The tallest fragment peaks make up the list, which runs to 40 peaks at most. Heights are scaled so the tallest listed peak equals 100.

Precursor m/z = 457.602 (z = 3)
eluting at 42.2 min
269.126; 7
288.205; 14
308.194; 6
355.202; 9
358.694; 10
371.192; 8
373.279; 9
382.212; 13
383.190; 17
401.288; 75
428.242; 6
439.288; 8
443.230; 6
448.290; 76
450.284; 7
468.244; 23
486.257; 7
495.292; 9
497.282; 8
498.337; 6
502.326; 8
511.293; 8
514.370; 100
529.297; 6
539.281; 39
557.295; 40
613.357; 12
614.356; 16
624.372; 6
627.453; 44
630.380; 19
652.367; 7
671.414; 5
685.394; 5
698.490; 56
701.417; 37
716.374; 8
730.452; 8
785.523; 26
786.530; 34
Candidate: EIKDAIAQEILK
Reliability: 99%
Mods: none | Chemical formula: C61H107N15O20 | Monoisotopic mass: 1369.7817 Da | Intensity explained: 27% | Backbone bonds with an ion: 6 of 11 | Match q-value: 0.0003 | Precursor neutral mass: 1369.784 Da
Assignments: 371.19 QEI internal, 373.28 y3, 468.24 b4-H2O, 486.26 b4, 502.33 y4, 529.30 a5, 539.28 b5-H2O, 557.30 b5, 613.36 y5-NH3, 630.38 y5, 652.37 b6-H2O, 701.42 y6
Likely also present: QSALLIIR, 2+, precursor 457.30. Ions: 288.21 y2, 401.29 y3, 514.37 y4, 627.45 y5, 698.49 y6, 785.52 y7

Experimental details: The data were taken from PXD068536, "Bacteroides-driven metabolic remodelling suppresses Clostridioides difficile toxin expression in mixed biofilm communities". Sample organism: Phocaeicola dorei CL02T00C15. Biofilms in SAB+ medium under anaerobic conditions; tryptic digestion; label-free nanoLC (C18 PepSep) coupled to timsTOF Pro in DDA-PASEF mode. The protein sample was treated with trypsin for digestion. The mass spectrometer was timsTOF Pro.